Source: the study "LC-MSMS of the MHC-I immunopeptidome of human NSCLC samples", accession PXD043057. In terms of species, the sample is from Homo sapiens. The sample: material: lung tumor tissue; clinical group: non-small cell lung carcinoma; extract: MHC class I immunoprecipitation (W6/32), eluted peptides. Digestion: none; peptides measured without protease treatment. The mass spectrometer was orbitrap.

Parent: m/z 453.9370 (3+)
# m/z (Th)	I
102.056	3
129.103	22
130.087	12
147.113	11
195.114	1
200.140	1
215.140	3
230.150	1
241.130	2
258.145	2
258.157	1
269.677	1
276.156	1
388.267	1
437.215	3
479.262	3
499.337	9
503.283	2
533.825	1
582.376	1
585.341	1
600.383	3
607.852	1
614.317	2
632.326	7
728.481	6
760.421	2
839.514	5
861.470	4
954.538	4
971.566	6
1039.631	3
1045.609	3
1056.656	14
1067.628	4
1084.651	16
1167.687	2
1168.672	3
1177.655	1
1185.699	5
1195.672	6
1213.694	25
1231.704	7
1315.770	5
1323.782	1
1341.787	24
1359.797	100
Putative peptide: TRLKTKENLEK
Estimated probability: 99%
Modified residues: none; Calculated monoisotopic mass: 1358.7882 Da; Explained intensity: 81%; Protein's organism: Homo sapiens; Observed mass: 1358.789 Da
Annotation:
1359.797,precursor
1213.694,b10
129.103,y1-H2O
1084.651,b9
1056.656,a9
130.087,y1-NH3
147.113,y1
499.337,b4
632.326,y5
971.566,b8
1195.672,b10-H2O
728.481,b6
1185.699,a10
839.514,b7-H2O
954.538,b8-NH3
861.470,y7
1067.628,b9-NH3
102.056,imm(E)
600.383,b5
241.130,b2-NH3
760.421,y6
614.317,y5-H2O
258.145,y2-H2O
503.283,y4
258.157,b2
276.156,y2
533.825,b9-H2O^2+
582.376,b5-H2O